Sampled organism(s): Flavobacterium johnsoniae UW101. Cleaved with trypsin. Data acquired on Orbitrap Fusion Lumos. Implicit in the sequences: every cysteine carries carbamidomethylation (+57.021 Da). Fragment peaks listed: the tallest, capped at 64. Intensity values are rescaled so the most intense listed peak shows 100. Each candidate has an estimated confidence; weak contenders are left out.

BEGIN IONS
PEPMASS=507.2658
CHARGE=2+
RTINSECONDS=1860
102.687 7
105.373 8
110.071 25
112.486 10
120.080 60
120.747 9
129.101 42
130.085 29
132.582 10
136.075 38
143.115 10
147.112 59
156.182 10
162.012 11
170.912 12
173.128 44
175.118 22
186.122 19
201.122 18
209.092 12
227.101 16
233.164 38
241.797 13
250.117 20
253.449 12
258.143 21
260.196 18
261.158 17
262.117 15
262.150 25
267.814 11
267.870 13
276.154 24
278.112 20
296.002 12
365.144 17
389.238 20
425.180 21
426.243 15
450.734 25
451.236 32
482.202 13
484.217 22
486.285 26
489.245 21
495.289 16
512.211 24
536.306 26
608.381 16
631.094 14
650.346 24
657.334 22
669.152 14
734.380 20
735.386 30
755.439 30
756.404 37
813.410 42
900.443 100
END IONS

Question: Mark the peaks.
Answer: y1 +K (147.112), y2 +E (276.154), y3 +I (389.238), y4 +F (536.306), y5 +N (650.346), y6 +Y (813.410), y7 +S (900.443), b2 +IS (201.122), y1-H2O (129.101), y1-NH3 (130.085), y2-H2O (258.143), a2 (173.128), int SYN (365.144), int YNF (425.180), int SYNF (512.211), immonium F (120.080), immonium Y (136.075)

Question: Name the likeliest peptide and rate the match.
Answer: ISYNFIEK (prob. 99%)